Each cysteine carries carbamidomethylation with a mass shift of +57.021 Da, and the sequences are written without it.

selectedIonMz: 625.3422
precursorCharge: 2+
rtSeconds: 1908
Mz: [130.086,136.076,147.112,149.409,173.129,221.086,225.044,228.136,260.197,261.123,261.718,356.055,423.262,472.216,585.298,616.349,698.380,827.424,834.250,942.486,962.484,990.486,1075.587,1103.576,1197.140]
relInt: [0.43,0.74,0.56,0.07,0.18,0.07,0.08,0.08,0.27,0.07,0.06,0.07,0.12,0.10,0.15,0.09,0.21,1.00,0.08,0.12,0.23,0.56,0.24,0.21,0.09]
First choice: ERADLIEYLK, firm, 99%
PTMs: none
Molecular formula: C56H92N14O18
Precursor mass error: -1.2 ppm
Backbone bonds with an ion: 6 of 9
Residues whose order the peaks leave open: E1-D4
Fragment annotation:
mz,ion
130.086,y1-NH3
136.076,imm. Y
147.112,y1
260.197,y2
423.262,y3
472.216,b4
585.298,b5
698.380,b6
827.424,b7
990.486,b8
1103.576,b9

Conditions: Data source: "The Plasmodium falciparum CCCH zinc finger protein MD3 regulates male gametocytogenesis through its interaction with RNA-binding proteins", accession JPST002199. Sample details: organism: Plasmodium falciparum. Protease for the digest: trypsin. Fragmentation: HCD.